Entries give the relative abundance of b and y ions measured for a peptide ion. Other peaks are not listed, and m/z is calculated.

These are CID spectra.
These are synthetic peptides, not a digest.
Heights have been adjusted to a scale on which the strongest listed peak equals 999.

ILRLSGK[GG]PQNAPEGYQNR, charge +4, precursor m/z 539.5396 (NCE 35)
227.175 , 40 b2
289.162 , 40 y2
290.646 , 30 y4 2+
319.156 , 50 y5 2+
383.277 , 20 b3
417.220 , 190 y3
431.586 , 250 b11 3+
432.204 , 999 y7 2+
441.780 , 260 b7 2+
463.937 , 170 b12 3+
467.723 , 70 y8 2+
490.306 , 20 b8 2+
496.361 , 30 b4
506.951 , 210 b13 3+
524.744 , 40 y9 2+
525.958 , 150 b14 3+
554.335 , 40 b9 2+
580.284 , 160 y4
583.393 , 30 b5
588.773 , 10 y10 2+
591.627 , 10 y15 3+
611.357 , 70 b10 2+
622.999 , 30 b16 3+
637.305 , 430 y5
640.414 , 20 b6
643.661 , 50 y16 3+
646.875 , 539 b11 2+
681.356 , 40 y17 3+
695.402 , 20 b12 2+
759.923 , 90 b13 2+
766.348 , 50 y6
788.434 , 120 b14 2+
863.401 , 240 y7
869.965 , 20 b15 2+
882.552 , 20 b7

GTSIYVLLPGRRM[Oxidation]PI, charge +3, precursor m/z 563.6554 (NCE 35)
359.193 , 64 b4
421.737 , 255 y7 2+
478.279 , 680 y8 2+
522.256 , 64 b5
532.291 , 42 y4
534.821 , 255 y9 2+
584.355 , 319 y10 2+
621.324 , 42 b6
665.887 , 914 y11 2+
722.429 , 255 y12 2+
734.408 , 149 b7
765.945 , 999 y13 2+
847.492 , 64 b8

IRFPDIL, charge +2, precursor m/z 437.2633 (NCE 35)
132.102 , 150 y1
245.186 , 90 y2
270.192 , 60 b2
315.174 , 30 b5 2+
371.716 , 380 b6 2+
417.261 , 30 b3
457.266 , 20 y4
604.334 , 80 y5
629.341 , 270 b5
742.425 , 999 b6